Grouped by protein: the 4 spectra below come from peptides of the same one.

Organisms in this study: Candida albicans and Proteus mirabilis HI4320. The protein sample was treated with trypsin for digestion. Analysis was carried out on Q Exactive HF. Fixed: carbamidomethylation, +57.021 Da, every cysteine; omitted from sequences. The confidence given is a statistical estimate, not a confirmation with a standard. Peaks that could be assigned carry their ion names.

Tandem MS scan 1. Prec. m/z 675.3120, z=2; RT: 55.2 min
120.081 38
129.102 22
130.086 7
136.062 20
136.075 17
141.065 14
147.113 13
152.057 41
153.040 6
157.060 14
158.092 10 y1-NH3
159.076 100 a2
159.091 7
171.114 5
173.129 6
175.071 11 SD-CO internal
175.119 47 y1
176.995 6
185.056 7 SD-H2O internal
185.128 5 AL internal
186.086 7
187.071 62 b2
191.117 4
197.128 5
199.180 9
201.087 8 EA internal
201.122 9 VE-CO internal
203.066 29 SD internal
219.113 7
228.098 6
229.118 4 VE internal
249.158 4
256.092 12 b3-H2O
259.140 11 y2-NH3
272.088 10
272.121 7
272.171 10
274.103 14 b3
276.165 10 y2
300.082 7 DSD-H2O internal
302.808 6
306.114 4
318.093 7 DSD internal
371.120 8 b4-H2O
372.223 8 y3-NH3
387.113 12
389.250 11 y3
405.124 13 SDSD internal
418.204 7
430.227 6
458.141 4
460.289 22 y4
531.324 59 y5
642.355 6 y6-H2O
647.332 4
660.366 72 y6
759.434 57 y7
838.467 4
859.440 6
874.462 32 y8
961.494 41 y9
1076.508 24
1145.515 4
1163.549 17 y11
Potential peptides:
  DASDSDVEAALTR (prob. 0.99)

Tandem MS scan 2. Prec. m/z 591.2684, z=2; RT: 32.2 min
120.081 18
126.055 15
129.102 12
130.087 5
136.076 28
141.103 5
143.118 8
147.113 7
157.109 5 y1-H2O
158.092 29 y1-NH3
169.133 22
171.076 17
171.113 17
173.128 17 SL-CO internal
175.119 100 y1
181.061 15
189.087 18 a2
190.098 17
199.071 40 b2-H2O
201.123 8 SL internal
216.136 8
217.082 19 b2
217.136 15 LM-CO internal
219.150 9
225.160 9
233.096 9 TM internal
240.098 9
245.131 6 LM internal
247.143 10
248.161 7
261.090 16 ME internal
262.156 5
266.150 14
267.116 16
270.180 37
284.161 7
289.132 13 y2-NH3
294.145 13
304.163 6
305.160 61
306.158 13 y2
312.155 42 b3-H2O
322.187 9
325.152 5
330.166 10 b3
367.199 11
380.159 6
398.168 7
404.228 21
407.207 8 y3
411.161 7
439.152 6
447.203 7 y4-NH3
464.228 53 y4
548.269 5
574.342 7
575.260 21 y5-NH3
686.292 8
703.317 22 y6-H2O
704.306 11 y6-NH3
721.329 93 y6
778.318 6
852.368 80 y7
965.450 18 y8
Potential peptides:
  ESLMEQGTMR (prob. 0.99)

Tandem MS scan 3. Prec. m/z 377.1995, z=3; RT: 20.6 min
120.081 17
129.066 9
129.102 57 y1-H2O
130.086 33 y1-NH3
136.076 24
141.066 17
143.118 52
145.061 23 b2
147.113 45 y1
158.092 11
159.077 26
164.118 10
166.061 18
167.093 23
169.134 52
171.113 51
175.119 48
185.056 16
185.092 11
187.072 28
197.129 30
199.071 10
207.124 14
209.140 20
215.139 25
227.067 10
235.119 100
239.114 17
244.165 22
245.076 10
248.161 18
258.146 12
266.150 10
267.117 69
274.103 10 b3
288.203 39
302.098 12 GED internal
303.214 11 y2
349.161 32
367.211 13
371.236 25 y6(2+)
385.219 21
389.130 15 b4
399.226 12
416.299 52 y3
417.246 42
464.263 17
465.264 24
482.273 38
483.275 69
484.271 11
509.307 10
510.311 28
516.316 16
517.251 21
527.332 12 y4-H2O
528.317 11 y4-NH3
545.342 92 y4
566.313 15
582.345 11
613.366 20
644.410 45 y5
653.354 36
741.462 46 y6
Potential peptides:
  SGEDPVEIRK (prob. 0.99)

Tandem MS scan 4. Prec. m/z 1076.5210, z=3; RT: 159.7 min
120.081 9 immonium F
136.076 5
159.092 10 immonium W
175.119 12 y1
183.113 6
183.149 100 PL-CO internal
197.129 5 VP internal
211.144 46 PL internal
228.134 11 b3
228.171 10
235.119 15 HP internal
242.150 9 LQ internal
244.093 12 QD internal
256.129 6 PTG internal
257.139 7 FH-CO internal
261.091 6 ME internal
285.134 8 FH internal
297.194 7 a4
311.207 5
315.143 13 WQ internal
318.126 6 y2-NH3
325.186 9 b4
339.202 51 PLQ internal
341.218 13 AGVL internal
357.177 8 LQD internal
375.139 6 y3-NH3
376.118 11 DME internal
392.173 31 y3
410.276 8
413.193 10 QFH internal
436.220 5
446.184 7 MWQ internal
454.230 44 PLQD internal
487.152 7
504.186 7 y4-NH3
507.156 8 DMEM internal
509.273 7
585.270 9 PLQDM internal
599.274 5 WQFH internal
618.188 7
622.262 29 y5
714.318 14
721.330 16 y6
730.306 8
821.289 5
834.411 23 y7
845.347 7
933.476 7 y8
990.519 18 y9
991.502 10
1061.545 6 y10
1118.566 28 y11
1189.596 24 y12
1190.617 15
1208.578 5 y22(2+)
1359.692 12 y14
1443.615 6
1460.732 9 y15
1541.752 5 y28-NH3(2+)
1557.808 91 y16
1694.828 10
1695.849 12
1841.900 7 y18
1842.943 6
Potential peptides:
  AGVPLQDMEMWQFHPTGIAGAGVLVTEGCR (prob. 0.99)

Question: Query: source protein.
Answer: Succinate dehydrogenase flavoprotein subunit (sdhA, B4ESQ7, Proteus mirabilis).

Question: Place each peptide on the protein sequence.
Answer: AGVPLQDMEMWQFHPTGIAGAGVLVTEGCR (229-258), ESLMEQGTMR (421-430), DASDSDVEAALTR (431-443), SGEDPVEIRK (452-461).

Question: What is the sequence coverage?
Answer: Coverage 11% (63/588 residues).